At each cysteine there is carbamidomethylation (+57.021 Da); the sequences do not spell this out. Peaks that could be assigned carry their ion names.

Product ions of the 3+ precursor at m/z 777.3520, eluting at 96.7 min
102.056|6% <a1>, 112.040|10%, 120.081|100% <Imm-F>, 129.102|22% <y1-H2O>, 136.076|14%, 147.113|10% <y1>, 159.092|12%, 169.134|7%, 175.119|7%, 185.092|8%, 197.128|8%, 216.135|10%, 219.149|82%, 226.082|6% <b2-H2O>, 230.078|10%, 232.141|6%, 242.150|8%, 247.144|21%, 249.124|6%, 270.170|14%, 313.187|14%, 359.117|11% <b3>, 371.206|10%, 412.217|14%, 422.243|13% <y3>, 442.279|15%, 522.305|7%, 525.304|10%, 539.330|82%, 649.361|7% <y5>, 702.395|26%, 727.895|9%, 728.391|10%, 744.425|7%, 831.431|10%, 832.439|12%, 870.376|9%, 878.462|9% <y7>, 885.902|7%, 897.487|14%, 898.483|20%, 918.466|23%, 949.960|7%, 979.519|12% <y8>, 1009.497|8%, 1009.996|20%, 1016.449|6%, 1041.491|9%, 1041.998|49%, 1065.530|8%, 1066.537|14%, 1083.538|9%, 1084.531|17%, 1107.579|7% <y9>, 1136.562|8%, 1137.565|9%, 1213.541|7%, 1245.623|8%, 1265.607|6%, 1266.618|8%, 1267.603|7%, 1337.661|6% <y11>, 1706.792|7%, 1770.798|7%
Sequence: [Acetyl]-SNDEGETFATEQTTQQVFQK (probable, 90%)
Error: -0.2 ppm
Matched intensity: 22%
Cleavages seen: 8 of 19
Observed mass: 2329.034 Da
Residues whose order the peaks leave open: S1-D3, E4-A9, T10-E11, T14-Q15, Q16-V17, F18-Q19

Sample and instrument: The digesting enzyme was trypsin. Fragmentation used: HCD.